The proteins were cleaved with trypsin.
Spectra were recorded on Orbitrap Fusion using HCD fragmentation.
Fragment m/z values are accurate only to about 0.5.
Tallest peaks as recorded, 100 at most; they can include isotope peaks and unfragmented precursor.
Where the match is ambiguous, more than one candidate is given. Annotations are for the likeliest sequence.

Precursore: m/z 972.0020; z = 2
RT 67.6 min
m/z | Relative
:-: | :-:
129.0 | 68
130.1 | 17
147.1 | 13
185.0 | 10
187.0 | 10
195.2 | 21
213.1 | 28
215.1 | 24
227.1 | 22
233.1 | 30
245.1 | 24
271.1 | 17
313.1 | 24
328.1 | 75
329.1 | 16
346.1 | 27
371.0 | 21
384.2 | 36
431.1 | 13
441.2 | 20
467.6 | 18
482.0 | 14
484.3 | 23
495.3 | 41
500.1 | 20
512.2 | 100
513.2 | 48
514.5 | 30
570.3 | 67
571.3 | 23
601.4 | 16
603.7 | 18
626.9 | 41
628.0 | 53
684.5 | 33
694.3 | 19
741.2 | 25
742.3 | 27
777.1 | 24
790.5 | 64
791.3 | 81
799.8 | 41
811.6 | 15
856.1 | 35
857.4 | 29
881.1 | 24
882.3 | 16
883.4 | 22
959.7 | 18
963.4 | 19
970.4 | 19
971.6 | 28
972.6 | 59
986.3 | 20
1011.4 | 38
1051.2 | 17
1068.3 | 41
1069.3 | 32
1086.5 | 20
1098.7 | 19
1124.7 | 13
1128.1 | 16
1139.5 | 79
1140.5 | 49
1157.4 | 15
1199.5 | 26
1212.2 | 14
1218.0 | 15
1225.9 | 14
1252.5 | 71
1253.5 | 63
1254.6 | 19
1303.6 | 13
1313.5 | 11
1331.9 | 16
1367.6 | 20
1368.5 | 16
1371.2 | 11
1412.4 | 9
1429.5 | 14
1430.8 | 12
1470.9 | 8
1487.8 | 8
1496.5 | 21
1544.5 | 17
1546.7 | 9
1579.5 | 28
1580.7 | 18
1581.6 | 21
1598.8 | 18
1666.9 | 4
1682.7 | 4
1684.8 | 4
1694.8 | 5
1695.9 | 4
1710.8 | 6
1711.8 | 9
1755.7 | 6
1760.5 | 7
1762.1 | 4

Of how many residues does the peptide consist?
Residue count: 18.

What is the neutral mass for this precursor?
The neutral mass is 1941.989 Da, from (m/z − 1.00728) × 2.

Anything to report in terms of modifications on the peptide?
None.

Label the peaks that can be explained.
233.1 y(2)+, 346.1 y(3)+, 313.1 b(3)+, 384.2 b(4)+, 512.2 b(5)+, 1011.4 b(10)+, 1139.5 b(11)+, 570.3 b(11)++, 1252.5 b(12)+, 626.9 b(12)++, 1367.6 b(13)+, 684.5 b(13)++, 1496.5 b(14)+, 799.8 b(15)++, 1710.8 b(16)+, 856.1 b(16)++, 215.1 y(2)-H2O+, 1684.8 y(16)-NH3+, 495.3 b(5)-NH3+, 484.3 a(5)+, 1682.7 a(16)+, 1140.5 b(11)+ isotope, 1253.5 b(12)+ isotope, 1368.5 b(13)+ isotope

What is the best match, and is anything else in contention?
KIAAQPDSAEQIDETILT
Conf.: high, 99%

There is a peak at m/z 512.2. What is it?
You are looking at b(5)+ at m/z 512.2, which corresponds to the first 5 residues (KIAAQ), charge 1+.

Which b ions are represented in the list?
b3, b4, b5, b10, b11, b12, b13, b14, b15 and b16.

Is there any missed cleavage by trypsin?
1 left uncut: after K1.